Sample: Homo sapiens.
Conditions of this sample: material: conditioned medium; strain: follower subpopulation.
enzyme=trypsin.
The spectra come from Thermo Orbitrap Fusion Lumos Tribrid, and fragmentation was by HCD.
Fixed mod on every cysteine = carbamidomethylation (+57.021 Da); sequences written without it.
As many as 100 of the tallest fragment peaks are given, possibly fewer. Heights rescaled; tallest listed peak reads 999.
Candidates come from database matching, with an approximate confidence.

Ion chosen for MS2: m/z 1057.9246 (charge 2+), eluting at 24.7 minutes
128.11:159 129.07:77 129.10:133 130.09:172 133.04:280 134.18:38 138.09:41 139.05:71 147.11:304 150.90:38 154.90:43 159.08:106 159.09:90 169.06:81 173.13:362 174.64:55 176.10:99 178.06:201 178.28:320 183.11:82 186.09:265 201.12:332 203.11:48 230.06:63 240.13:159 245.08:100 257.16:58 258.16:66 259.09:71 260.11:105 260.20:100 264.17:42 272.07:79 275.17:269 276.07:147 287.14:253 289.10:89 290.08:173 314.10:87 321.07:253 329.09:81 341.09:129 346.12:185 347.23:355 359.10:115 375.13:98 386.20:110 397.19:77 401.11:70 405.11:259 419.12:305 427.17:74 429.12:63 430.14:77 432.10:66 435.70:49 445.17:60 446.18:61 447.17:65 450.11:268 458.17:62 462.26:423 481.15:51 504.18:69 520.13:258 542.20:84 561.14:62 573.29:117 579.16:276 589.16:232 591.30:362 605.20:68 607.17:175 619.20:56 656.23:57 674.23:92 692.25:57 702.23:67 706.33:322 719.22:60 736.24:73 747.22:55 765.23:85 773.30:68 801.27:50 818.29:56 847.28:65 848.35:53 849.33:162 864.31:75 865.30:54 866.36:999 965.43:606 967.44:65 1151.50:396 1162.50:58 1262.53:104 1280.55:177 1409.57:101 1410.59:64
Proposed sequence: VTGQCCEEWVCDEDSIK, 0.99
Formula: C85H131N23O34S3; Theoretical neutral mass: 2113.8391 Da; Precursor error: -2.1 ppm; Bonds covered: 12 of 16; From protein: CCN family member 1 (CCN1, O00622); Position in protein: 153-169; Order taken from the database: V1-T2, G3-Q4, C5-E7
Explained peaks: y1-H2O (129.10) | y1-NH3 (130.09) | Imm-C(cam) (133.04) | y1 (147.11) | internal TG (159.08) | Imm-W (159.09) | a2 (173.13) | b2-H2O (183.11) | internal GQ (186.09) | b2 (201.12) | b3-H2O (240.13) | internal DE (245.08) | internal EE (259.09) | internal VC (260.11) | y2 (260.20) | internal CE-H2O (272.07) | internal CD (276.07) | internal TGQ (287.14) | internal QC (289.10) | internal CE (290.08) | internal CC (321.07) | internal GQC (346.12) | y3 (347.23) | internal VCD (375.13) | b4 (386.20) | internal CEE-H2O (401.11) | internal CDE (405.11) | internal CEE (419.12) | internal CCE-H2O (432.10) | internal EEW (445.17) | internal WVC (446.18) | internal TGQC (447.17) | internal CCE (450.11) | y4 (462.26) | internal VCDE (504.18) | internal CDED (520.13) | y5-H2O (573.29) | internal CCEE (579.16) | y5 (591.30) | internal CEEW (605.20) | y6 (706.33) | y7-H2O (848.35) | y7-NH3 (849.33) | y7 (866.36) | y8 (965.43) | y9 (1151.50) | y10-H2O (1262.53) | y10 (1280.55)